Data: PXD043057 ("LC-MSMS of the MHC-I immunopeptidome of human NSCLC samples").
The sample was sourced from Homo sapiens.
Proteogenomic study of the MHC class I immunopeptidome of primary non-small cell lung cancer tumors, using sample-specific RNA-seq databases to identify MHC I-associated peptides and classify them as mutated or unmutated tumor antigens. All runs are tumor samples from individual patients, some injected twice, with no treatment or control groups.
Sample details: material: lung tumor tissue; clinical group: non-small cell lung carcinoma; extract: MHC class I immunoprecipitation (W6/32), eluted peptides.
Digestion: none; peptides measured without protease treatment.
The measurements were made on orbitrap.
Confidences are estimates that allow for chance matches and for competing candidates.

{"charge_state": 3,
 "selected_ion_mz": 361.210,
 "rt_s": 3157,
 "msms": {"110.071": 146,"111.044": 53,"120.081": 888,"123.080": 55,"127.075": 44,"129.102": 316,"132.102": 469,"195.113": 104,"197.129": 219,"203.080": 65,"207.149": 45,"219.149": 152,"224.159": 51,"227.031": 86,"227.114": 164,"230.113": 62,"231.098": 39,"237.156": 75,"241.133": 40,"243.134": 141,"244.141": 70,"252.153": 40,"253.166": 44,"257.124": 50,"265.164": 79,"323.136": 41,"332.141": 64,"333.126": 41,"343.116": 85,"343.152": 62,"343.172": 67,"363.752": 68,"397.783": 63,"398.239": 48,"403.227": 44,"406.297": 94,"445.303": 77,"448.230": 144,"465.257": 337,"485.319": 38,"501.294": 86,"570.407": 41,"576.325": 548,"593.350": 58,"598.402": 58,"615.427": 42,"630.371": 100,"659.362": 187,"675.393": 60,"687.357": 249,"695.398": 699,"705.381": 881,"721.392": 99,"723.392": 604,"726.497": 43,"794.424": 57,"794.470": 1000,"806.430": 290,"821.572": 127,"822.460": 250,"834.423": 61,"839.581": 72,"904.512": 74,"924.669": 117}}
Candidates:
#1 SRFGKFVQL (confidence 99%)
Chemical formula: C51H80N14O12 | Intensity explained: 55% | Cleavages seen: 6 of 8 | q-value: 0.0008 | From protein: Unconventional myosin-X (MYO10, Q9HD67) | Taxon: Homo sapiens | Neutral mass: 1080.608 Da
Ions assigned: imm. F (120.081), y1 (132.102), b2-NH3 (227.114), y2-NH3 (243.134), b2 (244.141), b4 (448.230), b5 (576.325), a6 (695.398), b6-H2O (705.381), b6 (723.392), a7 (794.470), b7 (822.460)